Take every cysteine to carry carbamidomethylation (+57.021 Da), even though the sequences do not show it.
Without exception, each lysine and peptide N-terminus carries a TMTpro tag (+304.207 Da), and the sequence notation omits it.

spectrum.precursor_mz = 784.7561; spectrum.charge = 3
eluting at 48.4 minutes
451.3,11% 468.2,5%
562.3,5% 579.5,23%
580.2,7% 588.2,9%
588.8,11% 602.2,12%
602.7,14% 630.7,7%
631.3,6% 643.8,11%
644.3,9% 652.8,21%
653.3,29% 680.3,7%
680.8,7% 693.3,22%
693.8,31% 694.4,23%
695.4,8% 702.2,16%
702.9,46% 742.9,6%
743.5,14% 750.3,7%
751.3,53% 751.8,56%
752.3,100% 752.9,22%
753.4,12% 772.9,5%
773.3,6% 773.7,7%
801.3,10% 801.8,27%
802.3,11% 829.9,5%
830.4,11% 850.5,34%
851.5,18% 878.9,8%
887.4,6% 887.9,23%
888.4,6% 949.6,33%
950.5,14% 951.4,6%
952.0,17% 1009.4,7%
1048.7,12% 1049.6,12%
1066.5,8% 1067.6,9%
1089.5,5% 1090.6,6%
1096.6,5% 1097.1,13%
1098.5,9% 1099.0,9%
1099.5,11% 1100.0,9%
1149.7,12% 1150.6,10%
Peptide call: YQGGNNAGHTVVVGDQK
How sure: 99%
Modifications: only the fixed ones | Calculated monoisotopic mass: 2351.2479 Da | Precursor error: -0.6 ppm | Share of listed intensity explained: 55% | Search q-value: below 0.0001 | Species: Streptomyces formicae | Measured neutral mass: 2351.246 Da
Ion assignments: 451.3 y1, 468.2 b1, 562.3 y2-17, 579.5 y2, 602.7 b9^2+, 643.8 y9^2+ or b10-18^2+, 652.8 b10^2+, 653.3 b3, 693.3 b4-17 or b11-18^2+, 694.4 y3, 695.4 y3 iso1, 751.3 y4, 752.3 b12^2+, 801.8 b13^2+, 830.4 b14^2+, 850.5 y5, 851.5 y5 iso1, 887.9 b15^2+, 949.6 y6, 950.5 y6 iso1, 952.0 b16^2+, 1009.4 b7, 1048.7 y7, 1066.5 b8, 1149.7 y8, 1150.6 y8 iso1

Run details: The sample material stems from Streptomyces formicae. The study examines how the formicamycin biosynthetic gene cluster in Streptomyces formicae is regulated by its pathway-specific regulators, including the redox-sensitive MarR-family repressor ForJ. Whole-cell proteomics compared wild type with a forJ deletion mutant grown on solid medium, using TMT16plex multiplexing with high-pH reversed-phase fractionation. Recorded for this sample: material: whole-cell biomass; medium: SFM agar; time: 5 days growth. The enzyme used for digestion was trypsin. Acquisition details: instrument Orbitrap Eclipse, fragmentation CID. MS2 resolution: low (0.5 m/z tolerance).